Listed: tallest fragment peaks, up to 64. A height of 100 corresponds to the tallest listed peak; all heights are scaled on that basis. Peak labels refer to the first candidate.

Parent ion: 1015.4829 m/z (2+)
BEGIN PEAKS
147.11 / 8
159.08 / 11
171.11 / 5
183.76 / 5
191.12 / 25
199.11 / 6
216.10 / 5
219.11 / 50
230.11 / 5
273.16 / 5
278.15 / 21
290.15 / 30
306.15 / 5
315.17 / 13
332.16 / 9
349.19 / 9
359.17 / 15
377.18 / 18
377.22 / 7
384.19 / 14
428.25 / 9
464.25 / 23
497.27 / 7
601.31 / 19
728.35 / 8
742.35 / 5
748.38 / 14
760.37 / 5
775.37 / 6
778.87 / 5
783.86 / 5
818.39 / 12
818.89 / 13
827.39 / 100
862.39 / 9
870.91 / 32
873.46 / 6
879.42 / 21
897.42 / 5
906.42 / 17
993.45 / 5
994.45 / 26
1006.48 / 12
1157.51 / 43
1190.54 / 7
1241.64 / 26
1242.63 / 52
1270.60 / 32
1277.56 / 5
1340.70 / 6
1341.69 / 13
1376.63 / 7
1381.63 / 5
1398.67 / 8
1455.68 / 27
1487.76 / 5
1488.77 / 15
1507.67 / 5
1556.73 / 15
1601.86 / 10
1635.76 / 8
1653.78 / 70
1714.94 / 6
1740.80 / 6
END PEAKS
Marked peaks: 147.11 [y1+ +K], 278.15 [y2+ +M], 377.22 [y3+ +V], 464.25 [y4+ +S], 601.31 [y5+ +H], 748.38 [y6+ +F], 879.42 [y7+ +M], 994.45 [y8+ +D], 1157.51 [y9+ +Y], 1270.60 [y10+ +L], 1398.67 [y11+ +Q], 1455.68 [y12+ +G], 728.35 [y12++], 1556.73 [y13+ +T], 778.87 [y13++], 1653.78 [y14+ +P], 827.39 [y14++], 870.91 [y15++ +S], 906.42 [y16++ +A], 219.11 [b2+ +FA], 290.15 [b3+ +A], 377.18 [b4+ +S], 760.37 [b8+], 873.46 [b9+ +L], 783.86 [b14++], 862.39 [y7-NH3+], 1381.63 [y11-NH3+], 1635.76 [y14-H2O+], 818.39 [y14-H2O++], 818.89 [y14-NH3++], 897.42 [y16-H2O++], 359.17 [b4-H2O+], 742.35 [b8-H2O+], 191.12 [a2+], 349.19 [a4+], 1006.48 [prec-H2O++], 159.08 [internal AS], 171.11 [internal PT-CO], 199.11 [internal PT], 230.11 [internal AAS], 384.19 [internal PTGQ], 497.27 [internal PTGQL]
Leading candidate: FAASPTGQLYDMFHSVMK, almost certain
Modifications: none; Calculated mass: 2028.9438 Da; Precursor mass error: +3.7 ppm; Matched intensity: 78%; Cleavages seen: 16 of 17; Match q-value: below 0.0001; Order not fixed by the main ion series: F1-A2
Further peaks fit a co-eluting peptide: NTVILFVPQQEAWVVER, 2+, precursor 1014.55. Ions: 216.10 [b2+], 315.17 [b3+], 428.25 [b4+], 1241.64 [y10+], 1340.70 [y11+]

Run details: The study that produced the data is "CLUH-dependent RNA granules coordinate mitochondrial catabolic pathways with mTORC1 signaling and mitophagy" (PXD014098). Sample species: Mus musculus. Proteolysis was carried out with trypsin. The instrument in this experiment was Q Exactive; ions were fragmented by HCD.